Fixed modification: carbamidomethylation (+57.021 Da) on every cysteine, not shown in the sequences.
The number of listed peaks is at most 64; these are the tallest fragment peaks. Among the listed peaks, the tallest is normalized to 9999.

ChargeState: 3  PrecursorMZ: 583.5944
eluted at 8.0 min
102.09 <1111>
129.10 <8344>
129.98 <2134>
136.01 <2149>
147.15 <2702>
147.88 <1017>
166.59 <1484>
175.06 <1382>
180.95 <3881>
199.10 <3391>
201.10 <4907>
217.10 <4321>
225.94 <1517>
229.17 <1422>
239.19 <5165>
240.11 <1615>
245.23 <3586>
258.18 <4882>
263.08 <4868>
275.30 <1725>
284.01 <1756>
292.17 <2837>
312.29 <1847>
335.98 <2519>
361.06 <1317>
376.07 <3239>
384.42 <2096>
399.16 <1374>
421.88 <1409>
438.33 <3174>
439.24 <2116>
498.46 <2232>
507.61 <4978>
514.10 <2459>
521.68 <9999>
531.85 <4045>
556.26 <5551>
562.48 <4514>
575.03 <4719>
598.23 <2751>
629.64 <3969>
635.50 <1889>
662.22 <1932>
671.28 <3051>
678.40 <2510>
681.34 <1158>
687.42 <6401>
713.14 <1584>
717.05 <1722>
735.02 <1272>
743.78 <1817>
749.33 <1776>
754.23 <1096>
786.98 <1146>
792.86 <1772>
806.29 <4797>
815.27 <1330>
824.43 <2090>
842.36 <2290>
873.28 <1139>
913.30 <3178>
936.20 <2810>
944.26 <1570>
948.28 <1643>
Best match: M[Oxidation]DLDEDTAEKFYQK - 99%
Chemical formula: C75H113N17O29S
Calculated mass: 1747.7611 Da
Bonds covered: 9 of 13
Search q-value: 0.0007
Order not fixed by the main ion series: M1-D2, E5-D6, E9-F11
Matched peaks:
102.09 <1111> <?>
129.10 <8344> <y1-H2O+>
129.98 <2134> <?>
136.01 <2149> <immonium Y>
147.15 <2702> <y1+>
147.88 <1017> <?>
166.59 <1484> <?>
175.06 <1382> <?>
180.95 <3881> <?>
199.10 <3391> <?>
201.10 <4907> <?>
217.10 <4321> <?>
225.94 <1517> <?>
229.17 <1422> <?>
239.19 <5165> <?>
240.11 <1615> <?>
245.23 <3586> <?>
258.18 <4882> <?>
263.08 <4868> <b2+>
275.30 <1725> <y2+>
284.01 <1756> <?>
292.17 <2837> <?>
312.29 <1847> <?>
335.98 <2519> <?>
361.06 <1317> <?>
376.07 <3239> <b3+>
384.42 <2096> <?>
399.16 <1374> <?>
421.88 <1409> <y6++>
438.33 <3174> <y3+>
439.24 <2116> <?>
498.46 <2232> <?>
507.61 <4978> <y8++>
514.10 <2459> <?>
521.68 <9999> <?>
531.85 <4045> <?>
556.26 <5551> <?>
562.48 <4514> <?>
575.03 <4719> <?>
598.23 <2751> <?>
629.64 <3969> <y10++>
635.50 <1889> <?>
662.22 <1932> <?>
671.28 <3051> <?>
678.40 <2510> <?>
681.34 <1158> <?>
687.42 <6401> <y11++>
713.14 <1584> <?>
717.05 <1722> <?>
735.02 <1272> <?>
743.78 <1817> <y12++>
749.33 <1776> <?>
754.23 <1096> <?>
786.98 <1146> <?>
792.86 <1772> <?>
806.29 <4797> <?>
815.27 <1330> <?>
824.43 <2090> <y6-H2O+>
842.36 <2290> <y6+>
873.28 <1139> <?>
913.30 <3178> <y7+>
936.20 <2810> <?>
944.26 <1570> <?>
948.28 <1643> <?>

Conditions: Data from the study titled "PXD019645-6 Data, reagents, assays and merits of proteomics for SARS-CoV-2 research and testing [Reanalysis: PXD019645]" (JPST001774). The data also support Vero E6 genome annotation and spectral libraries for DIA and PRM assays of viral proteins. Protease used: trypsin. Data acquired on Orbitrap Fusion Lumos. The fragment scans are low resolution (about ±0.5 m/z).